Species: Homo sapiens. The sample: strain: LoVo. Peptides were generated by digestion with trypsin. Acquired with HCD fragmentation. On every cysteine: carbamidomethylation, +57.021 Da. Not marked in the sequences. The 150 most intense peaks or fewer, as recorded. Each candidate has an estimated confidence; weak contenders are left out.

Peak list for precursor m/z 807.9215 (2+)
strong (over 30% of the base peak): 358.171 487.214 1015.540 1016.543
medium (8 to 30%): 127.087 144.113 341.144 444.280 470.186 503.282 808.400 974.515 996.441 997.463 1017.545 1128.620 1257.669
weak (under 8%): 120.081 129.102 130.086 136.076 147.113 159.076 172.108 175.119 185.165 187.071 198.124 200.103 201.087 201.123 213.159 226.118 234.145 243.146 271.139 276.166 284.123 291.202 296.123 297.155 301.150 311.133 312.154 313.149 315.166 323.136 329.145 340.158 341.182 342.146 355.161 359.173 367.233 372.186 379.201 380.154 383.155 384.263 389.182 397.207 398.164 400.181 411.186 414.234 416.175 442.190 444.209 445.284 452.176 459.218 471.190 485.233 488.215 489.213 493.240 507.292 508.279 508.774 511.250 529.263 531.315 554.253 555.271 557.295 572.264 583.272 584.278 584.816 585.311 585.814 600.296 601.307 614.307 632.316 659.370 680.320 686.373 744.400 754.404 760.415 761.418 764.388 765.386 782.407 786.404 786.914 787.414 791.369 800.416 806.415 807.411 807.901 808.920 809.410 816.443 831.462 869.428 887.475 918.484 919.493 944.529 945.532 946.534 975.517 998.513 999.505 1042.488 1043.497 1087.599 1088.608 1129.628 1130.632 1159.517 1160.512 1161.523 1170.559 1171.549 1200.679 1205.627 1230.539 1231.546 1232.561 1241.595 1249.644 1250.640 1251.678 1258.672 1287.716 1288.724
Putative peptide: (+43.01)-DAKEIPSATQSPISK
Chance of being right: 0.95
Chemical formula: C68H115N19O26
Matched intensity: 55%
From protein: Myb-binding protein 1A (MYBBP1A, Q9BQG0)
Protein's organism: Homo sapiens
Order not shown by the fragments: D1-K3, P12-I13
Assignments:
- 1015.540: y10
- 1016.543: y10 isotope
- 358.171: b3
- 487.214: b4
- 470.186: b4-NH3
- 444.280: y4
- 341.144: b3-NH3
- 1128.620: y11
- 1017.545: y10 2nd isotope
- 1257.669: y12
- 129.102: y1-H2O
- 301.150: internal ATQ
- 531.315: y5
- 1129.628: y11 isotope
- 488.215: b4 isotope
- 1258.672: y12 isotope
- 359.173: b3 isotope
- 760.415: y7
- 583.272: b5-NH3
- 313.149: internal QSP
- 508.279: y10++
- 918.484: y9
- 572.264: internal PSATQS
- 600.296: b5
- 234.145: y2
- 471.190: b4-NH3 isotope
- 998.513: y10-NH3
- 445.284: y4 isotope
- 831.462: y8
- 340.158: b3-H2O
- 1130.632: y11 2nd isotope
- 147.113: y1
- 342.146: b3-NH3 isotope
- 459.218: a4
- 919.493: y9 isotope
- 659.370: y6
- 761.418: y7 isotope
- 584.278: b5-NH3 isotope
- 201.123: internal IS
- 680.320: b6-NH3
- 130.086: y1-NH3
- 159.076: internal SA
- 485.233: internal PSATQ